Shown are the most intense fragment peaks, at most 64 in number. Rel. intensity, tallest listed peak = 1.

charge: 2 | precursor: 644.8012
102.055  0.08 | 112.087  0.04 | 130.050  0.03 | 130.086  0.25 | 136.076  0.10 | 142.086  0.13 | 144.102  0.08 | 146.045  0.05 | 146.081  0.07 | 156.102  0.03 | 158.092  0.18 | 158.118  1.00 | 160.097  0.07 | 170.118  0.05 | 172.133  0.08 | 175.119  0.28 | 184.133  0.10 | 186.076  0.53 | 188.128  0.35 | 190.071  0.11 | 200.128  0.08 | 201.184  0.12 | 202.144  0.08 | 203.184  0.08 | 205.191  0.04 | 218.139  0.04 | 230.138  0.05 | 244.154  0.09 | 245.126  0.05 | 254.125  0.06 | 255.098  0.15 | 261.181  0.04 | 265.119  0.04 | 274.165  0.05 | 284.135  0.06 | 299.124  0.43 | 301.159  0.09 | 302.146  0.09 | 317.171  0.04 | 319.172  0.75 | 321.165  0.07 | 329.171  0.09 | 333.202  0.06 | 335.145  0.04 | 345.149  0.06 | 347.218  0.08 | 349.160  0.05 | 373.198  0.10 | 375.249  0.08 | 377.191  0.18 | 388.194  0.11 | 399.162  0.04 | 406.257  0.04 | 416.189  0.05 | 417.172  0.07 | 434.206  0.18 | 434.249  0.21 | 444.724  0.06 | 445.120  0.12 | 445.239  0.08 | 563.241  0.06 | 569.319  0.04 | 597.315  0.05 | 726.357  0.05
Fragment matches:
imm(E)	102.06
imm(R-NH3)	112.09
imm(Y)	136.08
y(1)-NH3	158.09
y(1)	175.12
y(2)-NH3	245.13
y(3)-H2O	301.16
y(3)-NH3	302.15
y(3)	319.17
a(1)	406.26
y(4)-H2O	416.19
y(4)-NH3	417.17
y(4)	434.21
b(1)	434.25
y(5)	563.24
a(2)	569.32
b(2)	597.32
b(3)	726.36
Match: [iTRAQ8plex]-EYEEDGSR [almost certain]
Modifications: an iTRAQ 8-plex tag on the N-terminus; Chemical formula: C46[13C]7H81N14[15N]O22; Calculated mass: 1287.5886 Da; Mass error: -0.6 ppm; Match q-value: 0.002; Neutral mass: 1287.588 Da

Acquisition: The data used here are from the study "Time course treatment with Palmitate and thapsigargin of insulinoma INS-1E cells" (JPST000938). Derived from Rattus rattus. Sample conditions: material: INS-1E insulinoma cells; strain: INS-1E. Protein digestion was performed with trypsin. Fragmentation was carried out by HCD, with LTQ Orbitrap Velos as the instrument.